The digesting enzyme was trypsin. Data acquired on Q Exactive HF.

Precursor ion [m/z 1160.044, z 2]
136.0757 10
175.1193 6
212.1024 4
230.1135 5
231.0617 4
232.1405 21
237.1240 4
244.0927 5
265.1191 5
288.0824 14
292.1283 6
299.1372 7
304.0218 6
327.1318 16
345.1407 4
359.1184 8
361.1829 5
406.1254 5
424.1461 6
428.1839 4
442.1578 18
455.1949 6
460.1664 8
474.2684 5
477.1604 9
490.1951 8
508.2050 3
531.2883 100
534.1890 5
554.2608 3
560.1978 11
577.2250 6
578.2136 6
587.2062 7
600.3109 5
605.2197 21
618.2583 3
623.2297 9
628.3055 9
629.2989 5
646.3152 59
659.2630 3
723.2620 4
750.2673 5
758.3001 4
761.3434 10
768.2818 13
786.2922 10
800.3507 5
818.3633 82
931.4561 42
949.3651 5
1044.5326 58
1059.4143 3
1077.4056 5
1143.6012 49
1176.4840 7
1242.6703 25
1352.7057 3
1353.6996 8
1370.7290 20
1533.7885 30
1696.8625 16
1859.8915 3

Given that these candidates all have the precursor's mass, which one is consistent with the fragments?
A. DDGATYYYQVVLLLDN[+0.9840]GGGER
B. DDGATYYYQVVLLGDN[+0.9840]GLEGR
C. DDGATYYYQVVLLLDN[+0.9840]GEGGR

Option B, DDGATYYYQVVLLGDN[+0.9840]GLEGR.

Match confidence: 0.99
Matched peaks: 175.1193 y1; 232.1405 y2; 361.1829 y3; 474.2684 y4; 531.2883 y5; 646.3152 y6; 761.3434 y7; 818.3633 y8; 931.4561 y9; 1044.5326 y10; 1143.6012 y11; 1242.6703 y12; 1370.7290 y13; 1533.7885 y14; 1696.8625 y15; 231.0617 b2; 288.0824 b3; 359.1184 b4; 460.1664 b5; 623.2297 b6; 786.2922 b7; 949.3651 b8; 1077.4056 b9; 1176.4840 b10; 628.3055 y6-H2O; 800.3507 y8-H2O; 1352.7057 y13-H2O; 1353.6996 y13-NH3; 442.1578 b5-H2O; 605.2197 b6-H2O; 768.2818 b7-H2O; 1059.4143 b9-H2O; 758.3001 a7; 212.1024 GAT-H2O internal; 230.1135 GAT internal; 237.1240 TY-CO internal; 244.0927 DGA internal; 265.1191 TY internal; 292.1283 YQ internal; 299.1372 YY-CO internal; 327.1318 YY internal; 345.1407 DGAT internal; 428.1839 TYY internal; 455.1949 YYQ internal; 490.1951 YYY internal; 554.2608 YYQV internal; 618.2583 YYYQ internal; 136.0757 imm(Y)